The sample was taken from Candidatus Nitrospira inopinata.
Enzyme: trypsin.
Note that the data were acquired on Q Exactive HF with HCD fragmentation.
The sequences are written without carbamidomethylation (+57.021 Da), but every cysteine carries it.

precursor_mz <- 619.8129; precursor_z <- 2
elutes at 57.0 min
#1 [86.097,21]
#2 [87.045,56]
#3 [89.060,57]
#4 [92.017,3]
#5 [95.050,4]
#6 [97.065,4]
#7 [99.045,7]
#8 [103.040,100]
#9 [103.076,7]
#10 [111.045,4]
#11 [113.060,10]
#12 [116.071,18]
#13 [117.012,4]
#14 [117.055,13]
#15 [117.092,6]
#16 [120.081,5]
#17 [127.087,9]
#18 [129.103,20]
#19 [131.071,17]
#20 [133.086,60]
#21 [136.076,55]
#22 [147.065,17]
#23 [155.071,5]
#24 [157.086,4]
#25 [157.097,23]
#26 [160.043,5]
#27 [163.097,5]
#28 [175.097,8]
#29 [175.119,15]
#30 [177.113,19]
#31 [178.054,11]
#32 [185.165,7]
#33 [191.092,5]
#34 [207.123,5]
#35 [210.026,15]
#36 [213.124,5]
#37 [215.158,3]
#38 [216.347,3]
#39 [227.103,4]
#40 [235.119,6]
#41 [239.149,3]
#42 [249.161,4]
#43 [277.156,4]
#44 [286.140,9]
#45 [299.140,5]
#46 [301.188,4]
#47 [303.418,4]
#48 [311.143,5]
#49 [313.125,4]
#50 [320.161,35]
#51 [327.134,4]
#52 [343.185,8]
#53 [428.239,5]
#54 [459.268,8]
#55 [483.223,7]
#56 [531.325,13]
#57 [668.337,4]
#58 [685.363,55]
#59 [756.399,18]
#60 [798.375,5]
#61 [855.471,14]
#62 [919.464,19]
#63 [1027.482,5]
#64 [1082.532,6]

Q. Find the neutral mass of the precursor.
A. Multiplying (m/z − 1.00728) by 2 gives a neutral mass of 1237.611 Da.

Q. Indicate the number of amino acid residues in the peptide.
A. It has 10 residues.

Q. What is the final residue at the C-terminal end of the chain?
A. Arginine, i.e. R.

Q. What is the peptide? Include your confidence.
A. (carb)-LYYAPEGQVR
Conf.: good
Could also be: none close

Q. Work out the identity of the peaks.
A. [(86.097, "imm L/I"), (129.103, "a(1)"), (136.076, "imm Y"), (157.097, "b(1)"), (175.119, "y(1)"), (320.161, "b(2)"), (343.185, "y(6) 2+"), (459.268, "y(4)"), (483.223, "b(3)"), (668.337, "y(6)-NH3"), (685.363, "y(6)"), (756.399, "y(7)"), (919.464, "y(8)"), (1082.532, "y(9)")]

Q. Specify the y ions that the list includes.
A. y1, y4, y6, y7, y8 and y9.

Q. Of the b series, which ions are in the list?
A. b1, b2 and b3.